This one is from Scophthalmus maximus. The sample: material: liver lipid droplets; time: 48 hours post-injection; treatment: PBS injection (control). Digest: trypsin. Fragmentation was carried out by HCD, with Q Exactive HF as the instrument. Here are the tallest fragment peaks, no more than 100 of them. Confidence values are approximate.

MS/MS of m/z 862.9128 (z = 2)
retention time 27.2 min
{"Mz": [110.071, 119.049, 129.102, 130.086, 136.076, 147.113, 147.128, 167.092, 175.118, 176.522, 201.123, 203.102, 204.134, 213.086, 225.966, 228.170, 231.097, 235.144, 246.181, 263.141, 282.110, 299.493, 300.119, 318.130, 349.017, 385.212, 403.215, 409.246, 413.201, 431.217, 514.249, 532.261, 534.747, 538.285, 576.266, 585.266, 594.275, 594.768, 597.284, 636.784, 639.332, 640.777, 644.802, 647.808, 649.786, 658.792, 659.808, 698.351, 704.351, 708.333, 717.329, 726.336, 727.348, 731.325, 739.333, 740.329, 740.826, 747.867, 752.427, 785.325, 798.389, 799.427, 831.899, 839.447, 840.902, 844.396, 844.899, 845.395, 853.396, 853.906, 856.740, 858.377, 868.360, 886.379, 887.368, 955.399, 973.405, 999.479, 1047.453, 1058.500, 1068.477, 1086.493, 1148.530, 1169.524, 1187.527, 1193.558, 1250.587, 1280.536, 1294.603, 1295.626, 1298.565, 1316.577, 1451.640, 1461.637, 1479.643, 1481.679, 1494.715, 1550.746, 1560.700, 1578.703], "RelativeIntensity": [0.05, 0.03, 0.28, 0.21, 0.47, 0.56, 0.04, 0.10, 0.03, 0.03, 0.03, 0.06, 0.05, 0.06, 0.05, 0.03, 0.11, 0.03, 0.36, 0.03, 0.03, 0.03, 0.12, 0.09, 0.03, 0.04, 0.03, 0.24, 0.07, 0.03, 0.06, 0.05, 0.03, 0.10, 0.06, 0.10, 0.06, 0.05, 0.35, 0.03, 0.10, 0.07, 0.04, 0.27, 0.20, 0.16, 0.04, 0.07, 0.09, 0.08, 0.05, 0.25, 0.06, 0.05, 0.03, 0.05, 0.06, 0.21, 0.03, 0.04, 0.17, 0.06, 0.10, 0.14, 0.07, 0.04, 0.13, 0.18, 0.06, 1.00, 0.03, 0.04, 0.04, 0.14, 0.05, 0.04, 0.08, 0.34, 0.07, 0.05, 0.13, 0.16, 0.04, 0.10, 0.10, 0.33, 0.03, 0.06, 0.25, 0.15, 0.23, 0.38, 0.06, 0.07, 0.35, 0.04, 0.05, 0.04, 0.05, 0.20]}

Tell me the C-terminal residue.
Lysine (K)

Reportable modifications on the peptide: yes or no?
Yes. Mods: carbamidomethylation on H6 and carbamidomethylation on C7.

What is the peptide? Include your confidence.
{"ETSLTH(+57.02)C(+57.02)SLTEYVK": "90%"}

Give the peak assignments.
immonium H	110.071
y1-H2O	129.102
y1-NH3	130.086
immonium Y	136.076
y1	147.113
int SL	201.123
a2	203.102
b2-H2O	213.086
y2-H2O	228.170
b2	231.097
int YV-CO	235.144
y2	246.181
int YV	263.141
b3-H2O	300.119
b3	318.130
y3	409.246
b4-H2O	413.201
b4	431.217
b5-H2O	514.249
b5	532.261
b9-H2O(2+)	534.747
y4	538.285
b10-H2O(2+)	585.266
b10(2+)	594.275
y9(2+)	597.284
y5	639.332
y10(2+)	647.808
b11-H2O(2+)	649.786
b11(2+)	658.792
a6	698.351
y11(2+)	704.351
b6-H2O	708.333
b6	726.336
b12-H2O(2+)	731.325
b12(2+)	740.329
b12(2+) isotope	740.826
y12(2+)	747.867
y6	752.427
y13(2+)	798.389
y7	839.447
prec-H2O(2+)	853.906
a7	858.377
b7-H2O	868.360
b7	886.379
b8-H2O	955.399
b8	973.405
y8	999.479
a9	1058.500
b9-H2O	1068.477
b9	1086.493
b10-H2O	1169.524
b10	1187.527
y9	1193.558
y10	1294.603
b11-H2O	1298.565
b11	1316.577
a12	1451.640
b12-H2O	1461.637
b12	1479.643
y12	1494.715
b13-H2O	1560.700
b13	1578.703

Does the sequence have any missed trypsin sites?
None were missed.

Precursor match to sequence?
Calculation gives m/z 862.9116, hence an error of +1.4 ppm.